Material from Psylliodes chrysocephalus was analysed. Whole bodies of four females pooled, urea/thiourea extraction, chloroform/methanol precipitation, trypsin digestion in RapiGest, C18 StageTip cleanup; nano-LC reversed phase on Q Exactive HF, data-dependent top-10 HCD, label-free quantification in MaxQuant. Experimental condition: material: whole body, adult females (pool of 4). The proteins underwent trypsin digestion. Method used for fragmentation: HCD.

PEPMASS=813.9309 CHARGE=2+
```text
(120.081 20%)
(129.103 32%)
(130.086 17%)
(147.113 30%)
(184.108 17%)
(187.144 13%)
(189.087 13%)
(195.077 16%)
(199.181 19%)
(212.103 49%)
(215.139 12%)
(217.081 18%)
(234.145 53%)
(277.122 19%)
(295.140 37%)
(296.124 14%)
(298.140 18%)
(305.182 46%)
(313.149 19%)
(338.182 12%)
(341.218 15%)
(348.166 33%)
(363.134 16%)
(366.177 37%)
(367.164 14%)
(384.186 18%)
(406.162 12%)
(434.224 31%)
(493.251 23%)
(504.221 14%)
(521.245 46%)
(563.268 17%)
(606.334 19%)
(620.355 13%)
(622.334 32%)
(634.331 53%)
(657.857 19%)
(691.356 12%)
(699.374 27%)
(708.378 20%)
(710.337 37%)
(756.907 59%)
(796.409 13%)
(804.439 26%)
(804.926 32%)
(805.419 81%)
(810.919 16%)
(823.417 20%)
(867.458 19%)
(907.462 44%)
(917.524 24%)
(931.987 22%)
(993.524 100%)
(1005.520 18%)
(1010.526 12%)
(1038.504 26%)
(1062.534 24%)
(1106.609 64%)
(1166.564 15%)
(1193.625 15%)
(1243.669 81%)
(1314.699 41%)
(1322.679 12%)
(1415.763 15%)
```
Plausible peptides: {"NPTAHLGLIFEEASK": 0.99}
PTMs: none
Chemical formula: C73H115N19O23
Monoisotopic mass: 1625.8413 Da
From protein: Very long-chain specific acyl-CoA dehydrogenase, mitochondrial (PSYICH_LOCUS4411, A0A9P0CMP5)
Taxon: Psylliodes chrysocephalus
Precursor neutral mass: 1625.847 Da
Order not fixed by the main ion series: none
What each peak is:
120.081  imm. F
129.103  y1-H2O
130.086  y1-NH3
147.113  y1
184.108  a2
195.077  b2-NH3
212.103  b2
234.145  y2
295.140  b3-H2O
296.124  b3-NH3
305.182  y3
313.149  b3
366.177  b4-H2O
367.164  b4-NH3
384.186  b4
406.162  FEE internal
434.224  y4
493.251  a5
504.221  b5-NH3
521.245  b5
563.268  y5
606.334  a6
622.334  y11^2+
634.331  b6
657.857  y12^2+
691.356  b7
699.374  y13-H2O^2+
708.378  y13^2+
710.337  y6
756.907  y14^2+
804.439  b8
804.926  parent-H2O^2+
805.419  parent-NH3^2+
823.417  y7
917.524  b9
993.524  y9
1106.609  y10
1193.625  b11
1243.669  y11
1314.699  y12
1322.679  b12
1415.763  y13